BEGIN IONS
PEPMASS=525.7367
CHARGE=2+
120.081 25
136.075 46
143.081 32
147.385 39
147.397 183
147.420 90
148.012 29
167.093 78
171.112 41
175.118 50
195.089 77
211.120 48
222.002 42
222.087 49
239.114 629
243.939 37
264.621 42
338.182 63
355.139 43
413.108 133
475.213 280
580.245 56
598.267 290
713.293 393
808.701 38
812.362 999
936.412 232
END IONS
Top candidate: THVDYMER
P(correct): 0.99
Competing matches: -
Elemental formula: C44H67N13O15S
Share of listed intensity explained: 69%
Bonds covered: 5 of 7
Residues the ladder does not order: Y5-E7
Peaks accounted for: 812.36 -> y6, 239.11 -> b2, 713.29 -> y5, 598.27 -> y4, 475.21 -> y7++, 338.18 -> b3, 175.12 -> y1, 211.12 -> a2, 136.08 -> imm. Y

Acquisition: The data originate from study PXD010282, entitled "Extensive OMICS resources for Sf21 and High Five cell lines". Species listed for the study: Spodoptera frugiperda and Trichoplusia ni. Sample conditions: strain: High Five; material: cells; extract: tryptic peptides, high pH reversed-phase prefractionated; method: MaxQuant Andromeda peak list, HCD FTMS. Enzyme used for proteolysis: trypsin. The software merged each recognised isotope cluster into one peak at charge 1.